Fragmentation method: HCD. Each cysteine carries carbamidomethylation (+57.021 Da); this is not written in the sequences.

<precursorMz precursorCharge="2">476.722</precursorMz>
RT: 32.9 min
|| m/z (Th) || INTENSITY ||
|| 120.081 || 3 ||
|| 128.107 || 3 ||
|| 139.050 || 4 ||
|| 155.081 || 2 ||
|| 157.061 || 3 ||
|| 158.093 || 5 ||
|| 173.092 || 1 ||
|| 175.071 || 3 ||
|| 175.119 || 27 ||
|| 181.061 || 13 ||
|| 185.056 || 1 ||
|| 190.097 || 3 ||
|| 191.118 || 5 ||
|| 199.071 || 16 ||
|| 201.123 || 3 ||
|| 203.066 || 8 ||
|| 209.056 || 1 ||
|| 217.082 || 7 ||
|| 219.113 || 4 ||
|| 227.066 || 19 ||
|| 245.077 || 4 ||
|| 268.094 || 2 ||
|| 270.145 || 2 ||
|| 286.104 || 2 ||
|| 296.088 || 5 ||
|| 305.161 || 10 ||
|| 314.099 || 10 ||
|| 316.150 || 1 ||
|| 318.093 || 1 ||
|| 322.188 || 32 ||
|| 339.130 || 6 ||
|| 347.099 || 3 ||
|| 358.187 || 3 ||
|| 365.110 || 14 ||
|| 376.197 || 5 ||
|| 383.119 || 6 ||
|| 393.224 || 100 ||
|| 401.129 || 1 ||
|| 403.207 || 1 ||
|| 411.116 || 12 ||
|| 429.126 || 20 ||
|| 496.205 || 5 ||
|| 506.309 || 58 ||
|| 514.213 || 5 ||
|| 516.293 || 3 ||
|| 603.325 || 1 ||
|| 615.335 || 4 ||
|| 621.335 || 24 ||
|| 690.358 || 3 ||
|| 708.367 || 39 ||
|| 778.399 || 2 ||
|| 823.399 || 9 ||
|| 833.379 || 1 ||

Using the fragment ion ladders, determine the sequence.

A neutral mass of 951.429 Da follows from the precursor at m/z 476.722 with charge 2+.

y series, read from the C-terminus, beginning at water plus a proton (19.018):
y1 175.119: +156.101 = R
y2 322.188: +147.069 = F
y3 393.224: +71.036 = A
y4 506.309: +113.085 = L/I
y5 621.335: +115.026 = D
y6 708.367: +87.032 = S
y7 823.399: +115.032 = D
Spacing between the final y ion and MH+: 129.04 = E

Result: EDSDIAFR, 951.430 Da (calculated). Caveat: nothing in these steps tells L from I.

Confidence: very strong
Assigned peaks:
m/z 120.081: Imm-F
m/z 158.093: y1-NH3
m/z 175.071: int. DS-CO
m/z 175.119: y1
m/z 185.056: int. DS-H2O
m/z 191.118: int. AF-CO
m/z 203.066: int. DS
m/z 217.082: a2
m/z 219.113: int. AF
m/z 227.066: b2-H2O
m/z 245.077: b2
m/z 305.161: y2-NH3
m/z 314.099: b3-H2O
m/z 316.150: int. SDI
m/z 318.093: int. DSD
m/z 322.188: y2
m/z 376.197: y3-NH3
m/z 393.224: y3
m/z 429.126: b4-H2O
m/z 506.309: y4
m/z 603.325: y5-H2O
m/z 621.335: y5
m/z 690.358: y6-H2O
m/z 708.367: y6
m/z 823.399: y7